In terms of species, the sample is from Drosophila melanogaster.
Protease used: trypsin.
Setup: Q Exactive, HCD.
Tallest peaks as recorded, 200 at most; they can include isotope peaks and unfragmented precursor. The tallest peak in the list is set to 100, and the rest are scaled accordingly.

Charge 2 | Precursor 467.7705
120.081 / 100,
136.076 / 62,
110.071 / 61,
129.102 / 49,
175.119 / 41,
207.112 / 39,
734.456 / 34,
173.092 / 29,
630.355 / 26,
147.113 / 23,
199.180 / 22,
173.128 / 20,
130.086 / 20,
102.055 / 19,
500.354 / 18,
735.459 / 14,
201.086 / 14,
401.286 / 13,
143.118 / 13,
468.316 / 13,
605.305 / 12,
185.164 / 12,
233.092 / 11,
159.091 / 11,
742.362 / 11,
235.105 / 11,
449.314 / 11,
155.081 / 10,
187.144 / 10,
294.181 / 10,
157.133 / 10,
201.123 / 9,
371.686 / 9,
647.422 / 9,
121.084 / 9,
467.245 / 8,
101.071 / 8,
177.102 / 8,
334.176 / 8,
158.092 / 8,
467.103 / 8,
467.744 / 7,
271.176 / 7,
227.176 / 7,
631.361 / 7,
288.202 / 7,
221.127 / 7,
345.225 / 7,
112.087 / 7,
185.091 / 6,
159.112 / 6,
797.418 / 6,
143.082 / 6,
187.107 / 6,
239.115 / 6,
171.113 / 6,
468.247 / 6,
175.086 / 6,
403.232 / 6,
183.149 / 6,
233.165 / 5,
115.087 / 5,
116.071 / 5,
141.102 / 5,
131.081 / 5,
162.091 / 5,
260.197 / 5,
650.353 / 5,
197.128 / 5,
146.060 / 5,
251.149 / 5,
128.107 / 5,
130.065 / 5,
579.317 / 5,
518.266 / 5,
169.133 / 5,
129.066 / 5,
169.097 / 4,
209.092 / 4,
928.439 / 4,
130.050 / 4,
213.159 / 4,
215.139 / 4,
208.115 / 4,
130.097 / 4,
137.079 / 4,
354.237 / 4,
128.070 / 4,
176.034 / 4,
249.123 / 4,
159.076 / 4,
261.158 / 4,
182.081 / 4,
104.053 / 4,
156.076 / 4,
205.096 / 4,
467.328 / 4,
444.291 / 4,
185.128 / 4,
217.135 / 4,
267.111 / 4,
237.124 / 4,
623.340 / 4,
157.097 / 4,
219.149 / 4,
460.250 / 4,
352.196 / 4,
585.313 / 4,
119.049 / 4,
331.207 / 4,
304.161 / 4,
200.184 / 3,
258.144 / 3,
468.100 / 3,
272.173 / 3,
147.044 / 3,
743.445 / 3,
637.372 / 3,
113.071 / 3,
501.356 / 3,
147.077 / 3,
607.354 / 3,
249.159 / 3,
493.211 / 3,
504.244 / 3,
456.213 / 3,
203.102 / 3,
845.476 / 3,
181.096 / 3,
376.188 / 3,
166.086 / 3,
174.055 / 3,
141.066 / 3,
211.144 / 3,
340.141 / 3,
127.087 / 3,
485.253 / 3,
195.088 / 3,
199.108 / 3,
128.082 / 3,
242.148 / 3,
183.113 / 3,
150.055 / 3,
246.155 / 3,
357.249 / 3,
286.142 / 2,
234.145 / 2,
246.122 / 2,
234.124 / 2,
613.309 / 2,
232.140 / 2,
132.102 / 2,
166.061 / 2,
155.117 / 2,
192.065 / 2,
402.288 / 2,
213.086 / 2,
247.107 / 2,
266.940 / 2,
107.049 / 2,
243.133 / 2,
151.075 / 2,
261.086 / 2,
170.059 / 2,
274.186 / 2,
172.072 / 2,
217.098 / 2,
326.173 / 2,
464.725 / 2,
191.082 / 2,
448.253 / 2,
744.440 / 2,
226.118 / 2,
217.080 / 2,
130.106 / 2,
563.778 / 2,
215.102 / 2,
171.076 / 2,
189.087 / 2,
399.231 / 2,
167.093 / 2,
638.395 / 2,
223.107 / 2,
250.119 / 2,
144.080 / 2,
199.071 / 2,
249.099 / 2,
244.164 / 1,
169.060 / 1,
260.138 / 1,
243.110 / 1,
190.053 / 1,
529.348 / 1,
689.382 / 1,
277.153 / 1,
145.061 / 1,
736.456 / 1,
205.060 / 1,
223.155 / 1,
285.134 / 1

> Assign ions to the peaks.
175.12: y1, 288.20: y2, 401.29: y3, 500.35: y4, 647.42: y5, 734.46: y6, 201.09: b2, 158.09: y1-NH3, 271.18: y2-NH3, 173.09: a2, 334.18: internal SFV, 102.06: Imm-E, 112.09: Imm-R-NH3, 120.08: Imm-F, 121.08: Imm-F isotope, 402.29: y3 isotope, 501.36: y4 isotope, 735.46: y6 isotope, 736.46: y6 2nd isotope

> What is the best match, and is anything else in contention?
AESFVILR [almost certain, 99%]

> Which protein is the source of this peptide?
Actin-related protein 2/3 complex subunit 4 (Arpc4, Q9VMH2), residues 98 to 105.